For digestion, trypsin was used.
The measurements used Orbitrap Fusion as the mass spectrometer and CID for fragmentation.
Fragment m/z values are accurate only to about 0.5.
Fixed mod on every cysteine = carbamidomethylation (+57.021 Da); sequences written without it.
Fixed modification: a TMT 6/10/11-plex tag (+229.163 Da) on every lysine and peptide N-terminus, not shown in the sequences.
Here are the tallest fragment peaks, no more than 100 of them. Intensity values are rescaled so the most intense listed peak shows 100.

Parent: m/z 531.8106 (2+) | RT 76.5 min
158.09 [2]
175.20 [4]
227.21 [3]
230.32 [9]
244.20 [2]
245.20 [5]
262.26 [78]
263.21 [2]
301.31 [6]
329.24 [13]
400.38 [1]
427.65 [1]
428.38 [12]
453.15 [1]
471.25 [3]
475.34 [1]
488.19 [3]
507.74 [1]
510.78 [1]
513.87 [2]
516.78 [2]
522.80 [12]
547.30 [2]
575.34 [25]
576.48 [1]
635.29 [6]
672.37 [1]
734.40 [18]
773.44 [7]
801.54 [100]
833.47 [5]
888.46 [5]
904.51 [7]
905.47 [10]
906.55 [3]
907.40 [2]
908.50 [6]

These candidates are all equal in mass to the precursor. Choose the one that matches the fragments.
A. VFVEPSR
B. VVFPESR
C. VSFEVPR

B

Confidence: high, 99%
Fragment matches:
175.20 → y1+
245.20 → y2-NH3+
262.26 → y2+
301.31 → a1+
329.24 → b1+
428.38 → b2+
471.25 → y4-NH3+
488.19 → y4+
522.80 → prec-H2O++
575.34 → b3+
576.48 → b3+ isotope
635.29 → y5+
734.40 → y6+
773.44 → a5+
801.54 → b5+
888.46 → b6+